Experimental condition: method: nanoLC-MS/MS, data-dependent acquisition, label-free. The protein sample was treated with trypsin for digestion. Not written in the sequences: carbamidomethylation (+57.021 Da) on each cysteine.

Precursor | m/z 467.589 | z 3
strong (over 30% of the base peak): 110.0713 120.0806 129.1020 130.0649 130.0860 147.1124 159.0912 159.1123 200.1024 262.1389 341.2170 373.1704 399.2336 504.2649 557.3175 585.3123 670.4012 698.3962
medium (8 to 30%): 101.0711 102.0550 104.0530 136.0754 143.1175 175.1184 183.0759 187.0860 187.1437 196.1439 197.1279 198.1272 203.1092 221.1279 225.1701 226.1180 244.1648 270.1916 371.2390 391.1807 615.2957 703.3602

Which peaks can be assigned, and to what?
- y1, 147.1124
- y2, 262.1389
- y3, 391.1807
- y4, 504.2649
- y6, 703.3602
- b2, 270.1916
- b3, 399.2336
- b4, 585.3123
- b5, 698.3962
- y1-18, 129.1020
- y1-17, 130.0860
- y3-18, 373.1704
- y3-18^2+, 187.0860
- y5-17, 615.2957
- a3, 371.2390
- a4, 557.3175
- a5, 670.4012
- int AQ, 200.1024
- imm Q, 101.0711
- imm E, 102.0550
- imm W, 159.0912

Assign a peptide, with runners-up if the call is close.
1. RLEWLAQIEDK [high]

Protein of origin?
Ig-like domain-containing protein (A0ABK0M355), residues 54 to 64.

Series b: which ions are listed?
b2, b3, b4 and b5.

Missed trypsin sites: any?
Yes: after R1 (1 in all).